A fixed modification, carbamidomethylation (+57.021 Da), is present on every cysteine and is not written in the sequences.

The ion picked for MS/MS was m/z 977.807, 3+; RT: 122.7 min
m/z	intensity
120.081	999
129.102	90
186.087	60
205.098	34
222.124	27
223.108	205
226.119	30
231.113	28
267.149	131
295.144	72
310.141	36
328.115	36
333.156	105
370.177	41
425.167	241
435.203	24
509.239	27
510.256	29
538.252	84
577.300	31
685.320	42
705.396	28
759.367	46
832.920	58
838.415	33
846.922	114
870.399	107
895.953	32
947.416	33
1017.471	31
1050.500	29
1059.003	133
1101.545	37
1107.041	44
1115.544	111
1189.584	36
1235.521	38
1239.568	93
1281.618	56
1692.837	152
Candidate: DKYGLKGLQEGGQGGGFPPDDLFGQFFG
Certainty: 90%
PTMs: none
Molecular formula: C135H191N33O41
Calculated monoisotopic mass: 2930.3875 Da
Share of listed intensity explained: 80%
Bonds covered: 7 of 27
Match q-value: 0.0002
Protein: DnaJ homolog subfamily A member 2-like (LOC113501015, A0A7E5WAV9)
Protein positions: 64-91
Organism: Trichoplusia ni
Measured neutral mass: 2930.399 Da
Residues whose order the peaks leave open: D1-L5, G7-F17, P18-D21, F23-Q25, F27-G28
Matched peaks: 120.081 imm. F, 186.087 internal-GQ, 205.098 y2-H2O, 223.108 y2, 226.119 b2-H2O, 267.149 internal-FF-CO, 295.144 internal-FF, 310.141 internal-PPD, 328.115 internal-PDD, 333.156 internal-FGQ, 370.177 y3, 425.167 internal-PPDD, 538.252 internal-PPDDL, 577.300 b5, 685.320 internal-PPDDLF, 705.396 b6, 838.415 b17-NH3(2+), 846.922 b17(2+), 1059.003 b21(2+), 1115.544 b22(2+), 1239.568 y11, 1281.618 b25(2+), 1692.837 b17

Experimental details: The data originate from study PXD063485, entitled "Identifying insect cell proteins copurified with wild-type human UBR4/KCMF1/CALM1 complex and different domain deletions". The sample was sourced from Trichoplusia ni. Sample details: strain: High Five cells; material: purified recombinant human UBR4/KCMF1/CALM1 complex with copurified insect proteins; extract: HisTrap affinity and size-exclusion purification. The peptides result from digestion with Asp-N. Instrument = Orbitrap Exploris 480; fragmentation = HCD.